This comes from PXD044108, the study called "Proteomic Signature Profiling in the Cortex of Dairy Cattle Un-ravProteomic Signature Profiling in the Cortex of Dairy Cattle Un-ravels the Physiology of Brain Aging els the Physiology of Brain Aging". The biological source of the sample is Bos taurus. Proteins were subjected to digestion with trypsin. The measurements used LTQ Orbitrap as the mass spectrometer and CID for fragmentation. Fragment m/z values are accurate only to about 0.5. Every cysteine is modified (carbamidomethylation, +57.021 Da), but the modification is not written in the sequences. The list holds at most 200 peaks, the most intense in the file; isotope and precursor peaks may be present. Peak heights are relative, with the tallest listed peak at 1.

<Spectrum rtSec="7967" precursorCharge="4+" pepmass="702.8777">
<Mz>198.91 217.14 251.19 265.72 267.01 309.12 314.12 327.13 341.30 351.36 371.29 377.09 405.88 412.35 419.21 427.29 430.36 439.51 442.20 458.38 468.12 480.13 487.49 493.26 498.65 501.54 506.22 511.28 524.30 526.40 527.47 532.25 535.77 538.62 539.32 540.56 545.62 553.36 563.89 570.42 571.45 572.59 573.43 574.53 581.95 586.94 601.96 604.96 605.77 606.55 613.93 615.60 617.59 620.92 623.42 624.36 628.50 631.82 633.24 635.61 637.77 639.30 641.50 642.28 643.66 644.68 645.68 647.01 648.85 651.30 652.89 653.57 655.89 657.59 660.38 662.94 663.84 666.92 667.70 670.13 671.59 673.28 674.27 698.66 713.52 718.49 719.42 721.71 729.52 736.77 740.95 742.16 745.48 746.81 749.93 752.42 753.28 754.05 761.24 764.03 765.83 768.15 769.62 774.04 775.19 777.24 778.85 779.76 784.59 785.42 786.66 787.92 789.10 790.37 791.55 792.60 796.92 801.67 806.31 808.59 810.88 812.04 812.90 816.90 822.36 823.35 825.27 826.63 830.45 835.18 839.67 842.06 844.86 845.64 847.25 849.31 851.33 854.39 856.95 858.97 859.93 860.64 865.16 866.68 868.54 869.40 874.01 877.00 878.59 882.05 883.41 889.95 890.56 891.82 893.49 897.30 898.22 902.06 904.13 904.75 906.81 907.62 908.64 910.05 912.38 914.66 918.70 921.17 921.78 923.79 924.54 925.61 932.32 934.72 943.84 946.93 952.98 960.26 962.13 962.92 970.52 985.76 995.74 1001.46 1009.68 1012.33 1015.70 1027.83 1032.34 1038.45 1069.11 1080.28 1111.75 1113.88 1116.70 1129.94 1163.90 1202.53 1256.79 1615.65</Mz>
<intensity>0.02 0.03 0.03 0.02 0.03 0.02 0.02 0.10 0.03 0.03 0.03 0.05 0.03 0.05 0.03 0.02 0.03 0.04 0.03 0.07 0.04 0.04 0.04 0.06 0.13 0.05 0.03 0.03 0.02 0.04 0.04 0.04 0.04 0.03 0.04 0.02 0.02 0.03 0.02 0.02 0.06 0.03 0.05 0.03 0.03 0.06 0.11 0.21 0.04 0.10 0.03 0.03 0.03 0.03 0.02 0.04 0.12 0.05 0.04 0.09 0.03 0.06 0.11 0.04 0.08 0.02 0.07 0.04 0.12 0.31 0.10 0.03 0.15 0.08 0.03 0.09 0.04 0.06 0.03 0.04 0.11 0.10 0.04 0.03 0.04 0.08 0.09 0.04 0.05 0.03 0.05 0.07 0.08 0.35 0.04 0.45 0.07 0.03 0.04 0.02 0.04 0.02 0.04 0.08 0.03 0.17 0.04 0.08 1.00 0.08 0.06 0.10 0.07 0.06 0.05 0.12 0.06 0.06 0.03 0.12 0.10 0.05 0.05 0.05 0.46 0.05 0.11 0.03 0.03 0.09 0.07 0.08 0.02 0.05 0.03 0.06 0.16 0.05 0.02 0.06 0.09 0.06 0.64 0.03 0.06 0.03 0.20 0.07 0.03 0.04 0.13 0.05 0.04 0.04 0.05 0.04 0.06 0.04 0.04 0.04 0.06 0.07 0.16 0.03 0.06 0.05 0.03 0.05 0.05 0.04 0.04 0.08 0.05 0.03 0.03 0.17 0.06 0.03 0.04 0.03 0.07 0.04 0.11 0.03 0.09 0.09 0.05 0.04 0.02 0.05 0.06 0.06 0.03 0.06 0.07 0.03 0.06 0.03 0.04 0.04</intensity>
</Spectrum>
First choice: DTQLITVDEKLDITTITGVPEEHIK
Confidence: 99%
Modified residues: none | Formula: C123H206N30O44 | Calculated mass: 2807.4804 Da | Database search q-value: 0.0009 | Species: Bos taurus | Order not shown by the fragments: D1-T2, T6-L11, T14-I16, P20-E21, E22-K25
Assigned peaks:
526.40	y4
752.42	y6
851.33	y7
908.64	y8
1009.68	y9
662.94	y12(2+)
719.42	y13(2+)
777.24	y14(2+)
746.81	y20(3+)
822.36	y22(3+)
865.16	y23(3+)
217.14	b2
1256.79	b11
327.13	b3-18
835.18	b15-18(2+)
784.59	y21(3+) or b14-18(2+)
753.28	y6 M+1